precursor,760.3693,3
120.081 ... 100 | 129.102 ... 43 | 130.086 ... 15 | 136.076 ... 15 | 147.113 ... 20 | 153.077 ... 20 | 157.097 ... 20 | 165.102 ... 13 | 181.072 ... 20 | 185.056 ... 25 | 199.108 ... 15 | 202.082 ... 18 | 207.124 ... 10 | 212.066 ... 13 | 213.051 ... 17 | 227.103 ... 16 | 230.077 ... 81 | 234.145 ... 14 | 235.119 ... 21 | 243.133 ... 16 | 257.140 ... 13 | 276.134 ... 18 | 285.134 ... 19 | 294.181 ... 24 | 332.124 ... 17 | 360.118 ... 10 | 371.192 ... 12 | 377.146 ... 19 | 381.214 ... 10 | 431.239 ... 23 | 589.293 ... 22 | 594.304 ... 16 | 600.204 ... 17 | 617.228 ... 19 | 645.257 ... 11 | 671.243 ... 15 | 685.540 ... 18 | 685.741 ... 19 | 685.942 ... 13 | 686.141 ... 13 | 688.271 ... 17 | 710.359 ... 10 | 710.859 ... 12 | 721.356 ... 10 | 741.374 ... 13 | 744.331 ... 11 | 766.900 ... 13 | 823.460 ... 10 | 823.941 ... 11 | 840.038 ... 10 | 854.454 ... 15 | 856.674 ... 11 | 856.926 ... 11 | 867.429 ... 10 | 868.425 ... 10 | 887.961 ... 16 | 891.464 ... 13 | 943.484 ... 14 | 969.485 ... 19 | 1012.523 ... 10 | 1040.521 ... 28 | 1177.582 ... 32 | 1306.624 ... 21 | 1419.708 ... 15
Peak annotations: 147.113 = y1 +K, 294.181 = y2 +F, 431.239 = y3 +H, 594.304 = y4 +Y, 741.374 = y5 +F, 371.192 = y5++, 854.454 = y6 +L, 969.485 = y7 +D, 1040.521 = y8 +A, 1177.582 = y9 +H, 589.293 = y9++, 1306.624 = y10 +E, 1419.708 = y11 +L, 710.359 = y11++, 766.900 = y12++ +L, 887.961 = y14++ +EL, 230.077 = b2 +DN, 377.146 = b3 +F, 129.102 = y1-H2O, 130.086 = y1-NH3, 943.484 = y15-NH3++, 212.066 = b2-H2O, 213.051 = b2-NH3, 360.118 = b3-NH3, 202.082 = a2, 243.133 = int. EL, 257.140 = int. HF-CO, 276.134 = int. FQ, 285.134 = int. HF, 120.081 = Imm-F, 136.076 = Imm-Y, 710.859 = y11++ M+1
Proposed sequence: DNFQELLLEHADLFYHFK
Est. probability: 0.90
PTMs: none | Elemental formula: C108H151N25O30 | Monoisotopic mass: 2278.1059 Da | Share of listed intensity explained: 61% | Protein: Rho GTPase-activating protein 190 isoform X1 (LOC113498072, A0A7E5VZJ4) | Residues: 512-529 | Organism: Trichoplusia ni | Residues the ladder does not order: D1-N2, E5-L6

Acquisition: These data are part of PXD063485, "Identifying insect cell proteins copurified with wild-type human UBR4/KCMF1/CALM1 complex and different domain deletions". The sample originates from Trichoplusia ni. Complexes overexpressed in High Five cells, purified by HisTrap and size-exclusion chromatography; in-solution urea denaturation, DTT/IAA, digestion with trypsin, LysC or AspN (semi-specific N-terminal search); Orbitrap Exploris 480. Conditions of this sample: strain: High Five cells; material: purified recombinant human UBR4/KCMF1/CALM1 complex with copurified insect proteins; extract: HisTrap affinity and size-exclusion purification. Digest: trypsin. Acquisition: HCD on Orbitrap Exploris 480.